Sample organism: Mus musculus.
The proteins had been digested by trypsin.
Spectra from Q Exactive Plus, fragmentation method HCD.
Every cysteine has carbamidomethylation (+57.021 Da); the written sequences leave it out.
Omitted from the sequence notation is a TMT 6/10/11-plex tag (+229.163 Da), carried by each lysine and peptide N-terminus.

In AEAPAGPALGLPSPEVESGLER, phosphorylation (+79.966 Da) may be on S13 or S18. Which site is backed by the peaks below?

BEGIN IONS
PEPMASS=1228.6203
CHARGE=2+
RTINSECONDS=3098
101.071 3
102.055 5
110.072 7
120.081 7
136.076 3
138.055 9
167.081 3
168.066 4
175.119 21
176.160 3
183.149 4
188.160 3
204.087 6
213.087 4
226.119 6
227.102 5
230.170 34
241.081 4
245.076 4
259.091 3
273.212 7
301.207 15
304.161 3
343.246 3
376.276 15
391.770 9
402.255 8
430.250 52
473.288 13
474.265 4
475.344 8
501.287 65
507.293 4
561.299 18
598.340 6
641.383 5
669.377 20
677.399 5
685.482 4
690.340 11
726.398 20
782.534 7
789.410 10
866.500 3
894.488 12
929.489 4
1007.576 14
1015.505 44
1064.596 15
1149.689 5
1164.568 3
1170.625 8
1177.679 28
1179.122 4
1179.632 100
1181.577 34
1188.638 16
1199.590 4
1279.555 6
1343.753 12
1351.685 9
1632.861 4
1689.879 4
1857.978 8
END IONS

Modification at S13 explains y5 at 561.299, y6 at 690.340 and y9 at 1015.505; modification at S18 does not. Answer: S13 (AEAPAGPALGLPS[Phospho]PEVESGLER).

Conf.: near certain, 99%
Fragment assignments: 175.119 = y1; 304.161 = y2; 474.265 = y4; 561.299 = y5; 690.340 = y6; 789.410 = y7; 1015.505 = y9; 1279.555 = y11; 301.207 = b1; 430.250 = b2; 501.287 = b3; 598.340 = b4; 669.377 = b5; 726.398 = b6; 894.488 = b8; 1007.576 = b9; 1064.596 = b10; 1177.679 = b11; 1181.577 = y11-H3PO4; 1351.685 = y13-H3PO4; 1632.861 = y16-H3PO4; 1689.879 = y17-H3PO4; 1857.978 = y19-H3PO4; 929.489 = y19-H3PO4^2; 1343.753 = b13-H3PO4; 273.212 = a1; 402.255 = a2; 473.288 = a3; 641.383 = a5; 1149.689 = a11; 1179.632 = p-H3PO4^2; 226.119 = internal-PAG; 227.102 = internal-PE; 507.293 = internal-PAGPAL; 102.055 = immonium E; 230.170 = whole tag